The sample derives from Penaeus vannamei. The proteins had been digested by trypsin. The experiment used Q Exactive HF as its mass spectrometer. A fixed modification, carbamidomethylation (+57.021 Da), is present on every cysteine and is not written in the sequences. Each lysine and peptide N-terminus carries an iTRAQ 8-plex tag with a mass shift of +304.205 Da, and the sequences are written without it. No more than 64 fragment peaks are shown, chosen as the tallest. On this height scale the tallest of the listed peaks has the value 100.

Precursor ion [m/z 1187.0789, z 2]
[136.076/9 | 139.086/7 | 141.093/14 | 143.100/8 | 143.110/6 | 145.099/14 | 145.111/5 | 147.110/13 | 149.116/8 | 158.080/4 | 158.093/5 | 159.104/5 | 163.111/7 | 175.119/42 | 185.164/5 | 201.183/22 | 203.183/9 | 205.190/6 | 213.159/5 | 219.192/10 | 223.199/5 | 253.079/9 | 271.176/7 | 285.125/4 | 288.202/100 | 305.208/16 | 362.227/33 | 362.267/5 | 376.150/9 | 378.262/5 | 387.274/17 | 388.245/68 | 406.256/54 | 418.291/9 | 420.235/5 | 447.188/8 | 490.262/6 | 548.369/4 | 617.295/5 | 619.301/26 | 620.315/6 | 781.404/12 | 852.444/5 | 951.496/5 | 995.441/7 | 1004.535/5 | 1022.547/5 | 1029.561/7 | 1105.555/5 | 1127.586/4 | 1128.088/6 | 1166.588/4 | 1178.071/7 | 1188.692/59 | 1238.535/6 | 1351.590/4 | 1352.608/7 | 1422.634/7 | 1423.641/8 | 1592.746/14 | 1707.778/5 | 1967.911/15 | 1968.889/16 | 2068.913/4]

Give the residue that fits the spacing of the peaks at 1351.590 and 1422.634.
Observed difference: 71.044. Matching residue: alanine (A). Residue mass: 71.037.

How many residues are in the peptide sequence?
Number of residues: 18.

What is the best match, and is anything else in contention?
1) TPYDAVALNENFDESDIR, probability 0.99

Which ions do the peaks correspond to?
288.202 y2, 406.256 b1, 175.119 y1, 619.301 y5, 1967.911 y17, 1592.746 y14, 781.404 b4, 136.076 Imm-Y, 376.150 PYD internal, 447.188 PYDA internal, 1423.641 y12 M+1, 1422.634 y12, 271.176 y2-NH3, 1178.071 p-H2O^2, 995.441 y8, 490.262 y4, 1238.535 y10, 852.444 b5, 158.093 y1-NH3, 617.295 PYDAVA internal, 1707.778 y15, 1004.535 b7-H2O, 378.262 a1, 1022.547 b7, 951.496 b6, 2068.913 b16-NH3, 1351.590 y11

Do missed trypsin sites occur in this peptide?
None.

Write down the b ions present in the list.
b1, b4, b5, b6 and b7.

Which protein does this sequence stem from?
VWFA domain-containing protein (C7M84_015310, A0A423SR26), residues 80 to 97.

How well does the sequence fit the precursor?
The calculated value is m/z 1187.0792, and the resulting error is -0.3 ppm.